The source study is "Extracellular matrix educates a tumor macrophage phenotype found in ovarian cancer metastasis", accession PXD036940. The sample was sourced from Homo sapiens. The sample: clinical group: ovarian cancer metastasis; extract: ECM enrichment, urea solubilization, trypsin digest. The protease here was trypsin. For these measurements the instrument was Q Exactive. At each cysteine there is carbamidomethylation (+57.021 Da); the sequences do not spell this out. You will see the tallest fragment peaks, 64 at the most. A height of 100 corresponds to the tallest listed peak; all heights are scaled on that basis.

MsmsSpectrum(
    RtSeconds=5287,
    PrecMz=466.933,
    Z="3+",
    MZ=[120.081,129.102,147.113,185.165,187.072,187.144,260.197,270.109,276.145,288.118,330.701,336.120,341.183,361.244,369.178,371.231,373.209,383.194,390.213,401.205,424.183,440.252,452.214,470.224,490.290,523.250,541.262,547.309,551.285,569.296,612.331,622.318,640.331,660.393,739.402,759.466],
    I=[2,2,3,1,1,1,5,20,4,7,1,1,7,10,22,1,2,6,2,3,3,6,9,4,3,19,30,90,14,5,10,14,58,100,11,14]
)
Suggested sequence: VPGN[+0.9840]VTAVLGETLK, probability 0.95
Elemental formula: C62H107N15O21 | Calculated monoisotopic mass: 1397.7766 Da | Matched intensity: 86% | Cleavages seen: 9 of 13 | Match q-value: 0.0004 | Protein match: Polymeric immunoglobulin receptor (PIGR, P01833) | Protein positions: 466-479 | Protein's organism: Homo sapiens | Precursor neutral mass: 1397.777 Da | Residues whose order the peaks leave open: V1-N4, V5-T6
Peak identities: y(1) 147.113 | y(2) 260.197 | y(3) 361.244 | y(4) 490.290 | y(5) 547.309 | y(6) 660.393 | y(6)^2+ 330.701 | y(7) 759.466 | b(4) 369.178 | b(6) 569.296 | b(7) 640.331 | b(8) 739.402 | y(1)-18 129.102 | y(7)-18^2+ 371.231 | b(6)-18 551.285 | b(7)-18 622.318 | a(4) 341.183 | int GE 187.072 | int PGN[+0.9840] 270.109 | int GET 288.118 | int LGET 401.205 | int PGN[+0.9840]VT 470.224 | int PGN[+0.9840]VTA 541.262